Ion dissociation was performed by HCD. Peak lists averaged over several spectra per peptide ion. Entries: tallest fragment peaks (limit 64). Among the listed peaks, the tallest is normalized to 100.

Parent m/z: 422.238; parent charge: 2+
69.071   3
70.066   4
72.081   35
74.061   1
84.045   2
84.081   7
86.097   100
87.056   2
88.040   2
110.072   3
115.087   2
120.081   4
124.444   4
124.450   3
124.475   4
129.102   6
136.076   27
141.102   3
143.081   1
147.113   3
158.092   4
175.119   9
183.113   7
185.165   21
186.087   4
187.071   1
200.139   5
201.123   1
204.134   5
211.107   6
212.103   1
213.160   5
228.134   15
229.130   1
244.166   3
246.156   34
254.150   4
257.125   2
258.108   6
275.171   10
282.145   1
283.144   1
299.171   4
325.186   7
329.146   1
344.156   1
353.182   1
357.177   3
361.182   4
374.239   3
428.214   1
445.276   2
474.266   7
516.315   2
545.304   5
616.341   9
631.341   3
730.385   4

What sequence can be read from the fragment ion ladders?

With m/z 422.238 and charge 2+, the precursor has a neutral mass of 842.461 Da.

y series from the C-terminal end, starting value H2O + H+ (19.018):
y1 175.119: +156.101 = R
y2 246.156: +71.037 = A
y3 361.182: +115.026 = D
y4 474.266: +113.084 = L/I
y5 545.304: +71.038 = A
y6 616.341: +71.037 = A
y7 730.385: +114.044 = N
Spacing between the final y ion and MH+: 113.08 = L/I

b ladder, read from the N-terminal end, beginning with a proton (1.007):
b2 228.134: +227.127 = a mass that would fit A + R, or L/I + N, or Q + V
b3 299.171: +71.037 = A

Peptide: INAALDAR | calculated mass: 842.461 Da. Note that the steps do not separate L from I.

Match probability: 99%
Ion assignments:
imm. L/I	86.097
y(2)	246.156
b(2)	228.134
y(6)	616.341
y(1)	175.119
y(4)	474.266
b(2)-17	211.107
y(5)	545.304
a(2)	200.139
y(1)-17	158.092
y(3)	361.182
int NA	186.087
b(3)	299.171
y(7)	730.385
int AA-28	115.087
imm. D	88.040
imm. N	87.056
int NAA	257.125
y(3)-17	344.156
int AA	143.081
int DA	187.071
b(4)-17	353.182
y(2)-17	229.130
b(3)-17	282.145